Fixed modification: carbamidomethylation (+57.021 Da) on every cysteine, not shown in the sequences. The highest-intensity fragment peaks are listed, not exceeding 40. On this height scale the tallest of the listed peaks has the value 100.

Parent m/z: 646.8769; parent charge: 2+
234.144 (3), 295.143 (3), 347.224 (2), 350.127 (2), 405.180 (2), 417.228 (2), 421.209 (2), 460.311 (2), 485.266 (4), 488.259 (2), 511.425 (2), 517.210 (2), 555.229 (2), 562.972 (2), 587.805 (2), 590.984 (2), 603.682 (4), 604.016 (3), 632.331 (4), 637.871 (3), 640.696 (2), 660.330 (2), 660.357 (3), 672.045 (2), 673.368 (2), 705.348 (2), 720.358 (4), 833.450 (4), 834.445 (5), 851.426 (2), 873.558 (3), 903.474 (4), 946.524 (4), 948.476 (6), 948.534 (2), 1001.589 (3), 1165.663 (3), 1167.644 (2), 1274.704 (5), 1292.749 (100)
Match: KYEGEIILISK - 90%
Modifications: none
Elemental formula: C60H101N13O18
Calculated monoisotopic mass: 1291.7388 Da
Share of listed intensity explained: 62%
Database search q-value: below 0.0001
Species: Flavobacterium johnsoniae
Residues the ladder does not order: K1-Y2, G4-I6, S10-K11
Labelled peaks: 234.144 -> y2; 347.224 -> y3; 417.228 -> b7++; 421.209 -> b3; 460.311 -> y4; 637.871 -> parent-H2O++; 720.358 -> b6; 833.450 -> b7; 946.524 -> b8; 1001.589 -> y9; 1292.749 -> parent

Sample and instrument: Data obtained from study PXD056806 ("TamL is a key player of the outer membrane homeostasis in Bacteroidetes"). The sample was sourced from Flavobacterium johnsoniae. Recorded for this sample: medium: CYE medium. Protein digestion was performed with trypsin. Recorded on timsTOF Pro.